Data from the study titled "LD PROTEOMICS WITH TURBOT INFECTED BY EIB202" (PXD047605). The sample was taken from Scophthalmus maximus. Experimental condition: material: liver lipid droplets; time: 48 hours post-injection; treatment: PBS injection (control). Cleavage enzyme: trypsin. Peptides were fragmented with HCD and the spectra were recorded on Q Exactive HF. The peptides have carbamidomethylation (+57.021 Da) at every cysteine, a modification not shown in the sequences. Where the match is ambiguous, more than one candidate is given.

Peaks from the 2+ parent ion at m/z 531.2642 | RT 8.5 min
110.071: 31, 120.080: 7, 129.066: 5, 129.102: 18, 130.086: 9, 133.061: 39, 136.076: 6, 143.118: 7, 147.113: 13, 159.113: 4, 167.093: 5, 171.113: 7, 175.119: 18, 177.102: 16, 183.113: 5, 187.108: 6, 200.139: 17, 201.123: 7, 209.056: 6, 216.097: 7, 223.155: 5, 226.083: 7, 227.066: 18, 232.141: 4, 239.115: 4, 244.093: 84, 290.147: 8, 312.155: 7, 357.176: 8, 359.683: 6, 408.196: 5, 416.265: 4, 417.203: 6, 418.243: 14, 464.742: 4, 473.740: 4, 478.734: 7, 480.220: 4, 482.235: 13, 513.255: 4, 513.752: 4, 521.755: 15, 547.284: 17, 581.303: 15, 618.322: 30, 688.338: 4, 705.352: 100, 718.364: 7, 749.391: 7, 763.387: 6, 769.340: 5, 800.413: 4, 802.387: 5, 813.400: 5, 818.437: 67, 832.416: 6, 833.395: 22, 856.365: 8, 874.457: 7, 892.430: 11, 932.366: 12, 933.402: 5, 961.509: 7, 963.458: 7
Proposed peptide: DQLSAEATAR (confident)
Elemental formula: C42H72N14O18
Monoisotopic mass: 1060.5149 Da
Precursor error: -1.0 ppm
Intensity explained: 47%
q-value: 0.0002
Observed mass: 1060.514 Da
Order taken from the database: D1-Q2, A7-A9
Explained peaks: {"175.119": "y1", "418.243": "y4", "547.284": "y5", "618.322": "y6", "705.352": "y7", "818.437": "y8", "244.093": "b2", "357.176": "b3", "464.742": "y9-H2O++", "226.083": "b2-H2O", "227.066": "b2-NH3", "216.097": "a2", "183.113": "int. LS-H2O", "201.123": "int. LS"}